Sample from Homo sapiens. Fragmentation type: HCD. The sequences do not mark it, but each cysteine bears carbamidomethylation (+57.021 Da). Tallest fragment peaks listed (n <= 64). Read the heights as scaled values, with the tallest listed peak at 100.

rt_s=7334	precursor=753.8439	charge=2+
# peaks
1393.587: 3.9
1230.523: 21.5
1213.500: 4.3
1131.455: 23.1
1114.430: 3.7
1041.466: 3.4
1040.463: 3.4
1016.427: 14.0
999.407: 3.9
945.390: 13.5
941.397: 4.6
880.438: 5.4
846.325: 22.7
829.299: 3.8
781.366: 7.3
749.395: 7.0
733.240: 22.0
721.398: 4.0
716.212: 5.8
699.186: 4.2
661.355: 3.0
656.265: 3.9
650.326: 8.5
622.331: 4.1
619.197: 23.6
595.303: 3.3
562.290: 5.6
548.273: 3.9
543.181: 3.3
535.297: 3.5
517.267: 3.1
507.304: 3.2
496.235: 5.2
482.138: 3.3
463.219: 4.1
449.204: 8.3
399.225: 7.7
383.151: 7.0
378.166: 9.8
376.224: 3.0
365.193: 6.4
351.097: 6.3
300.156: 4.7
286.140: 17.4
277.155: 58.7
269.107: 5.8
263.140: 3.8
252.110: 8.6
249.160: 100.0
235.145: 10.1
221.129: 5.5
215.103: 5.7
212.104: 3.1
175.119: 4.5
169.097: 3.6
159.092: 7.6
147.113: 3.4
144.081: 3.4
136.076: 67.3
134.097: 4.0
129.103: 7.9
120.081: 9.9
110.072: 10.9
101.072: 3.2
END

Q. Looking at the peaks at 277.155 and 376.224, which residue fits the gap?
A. Taking the difference yields 99.069, in agreement with valine (V), residue mass 99.068.

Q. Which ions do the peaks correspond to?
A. y3+ +CGN(deam) = 351.097; y4+ +M = 482.138; y5+ +H = 619.197; y6+ +N = 733.240; y7+ +I = 846.325; y8+ +V = 945.390; y9+ +A = 1016.427; y10+ +D = 1131.455; y11+ +V = 1230.523; y12+ +Y = 1393.587; b2+ +IY = 277.155; b3+ +V = 376.224; b5+ +DA = 562.290; b6+ +V = 661.355; y6-NH3+ = 716.212; y7-NH3+ = 829.299; y9-NH3+ = 999.407; y10-NH3+ = 1114.430; y11-NH3+ = 1213.500; a2+ = 249.160; internal-VD = 215.103; internal-YV-CO = 235.145; internal-NH = 252.110; internal-YV = 263.140; internal-HM = 269.107; internal-VDA = 286.140; internal-INH = 365.193; internal-YVD = 378.166; internal-NHM = 383.151; internal-DAVI = 399.225; internal-YVDA = 449.204; internal-INHM = 496.235; internal-NHMC = 543.181; imm H = 110.072; imm Y = 136.076

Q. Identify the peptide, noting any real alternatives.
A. IYVDAVINHMCGN(deam)
Confidence: near certain, 99%

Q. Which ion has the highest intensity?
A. m/z 249.160 = a2+; the first 2 residues (IY), charge 1+, minus CO.

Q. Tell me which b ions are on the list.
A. b2, b3, b5 and b6.

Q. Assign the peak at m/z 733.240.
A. The peak at m/z 733.240 comes from y6+, that is, the last 6 residues (NHMCGN), charge 1+.